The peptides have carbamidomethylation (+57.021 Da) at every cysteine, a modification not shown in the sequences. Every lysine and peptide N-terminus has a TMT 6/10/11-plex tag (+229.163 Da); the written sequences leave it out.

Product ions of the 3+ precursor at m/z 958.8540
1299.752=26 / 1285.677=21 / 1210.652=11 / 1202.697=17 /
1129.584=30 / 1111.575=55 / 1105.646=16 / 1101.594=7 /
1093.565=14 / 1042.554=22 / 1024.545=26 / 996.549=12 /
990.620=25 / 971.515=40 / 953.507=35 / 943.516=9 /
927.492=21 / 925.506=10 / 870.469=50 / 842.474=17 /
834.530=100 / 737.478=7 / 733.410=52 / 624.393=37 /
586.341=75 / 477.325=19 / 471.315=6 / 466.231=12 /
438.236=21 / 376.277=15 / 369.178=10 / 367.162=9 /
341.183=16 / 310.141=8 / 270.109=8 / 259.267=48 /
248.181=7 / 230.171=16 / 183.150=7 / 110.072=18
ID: GLADFHTASVGYQPPNGVPIFTK
Confidence: 0.99
PTMs: only the fixed ones | Chemical formula: C128[13C]8H206N30[15N]2O36 | Backbone bonds with an ion: 14 of 22 | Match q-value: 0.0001 | Stretches of unproven order: G1-A3, V10-G11, Y12-N16, G17-V18
Fragment annotation:
1299.752=26 unknown / 1285.677=21 b11+ / 1210.652=11 b10-H2O+ / 1202.697=17 unknown /
1129.584=30 b9+ / 1111.575=55 b9-H2O+ / 1105.646=16 unknown / 1101.594=7 a9+ /
1093.565=14 unknown / 1042.554=22 b8+ / 1024.545=26 b8-H2O+ / 996.549=12 unknown /
990.620=25 y7+ / 971.515=40 b7+ / 953.507=35 b7-H2O+ / 943.516=9 y16-H2O++ /
927.492=21 unknown / 925.506=10 unknown / 870.469=50 b6+ / 842.474=17 a6+ /
834.530=100 y5+ / 737.478=7 y4+ / 733.410=52 b5+ / 624.393=37 y3+ /
586.341=75 b4+ / 477.325=19 y2+ / 471.315=6 b3+ / 466.231=12 unknown /
438.236=21 unknown / 376.277=15 y1+ / 369.178=10 unknown / 367.162=9 unknown /
341.183=16 unknown / 310.141=8 unknown / 270.109=8 unknown / 259.267=48 unknown /
248.181=7 unknown / 230.171=16 tag ion / 183.150=7 unknown / 110.072=18 imm H

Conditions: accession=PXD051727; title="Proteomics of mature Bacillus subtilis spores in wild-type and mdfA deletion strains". This one is from Bacillus subtilis PY79. Spores lysed in 8 M urea, reduced with TCEP, alkylated with chloroacetamide, digested with LysC and trypsin, C18 desalted, TMT10plex labelled, high-pH reversed-phase fractionated into 8 fractions; nano-UPLC C18 with Orbitrap Fusion Lumos HCD data-dependent acquisition. Experimental condition: strain: PY79; material: mature spores; extract: high pH reversed-phase peptide fraction; fraction: 6. Digestion: trypsin.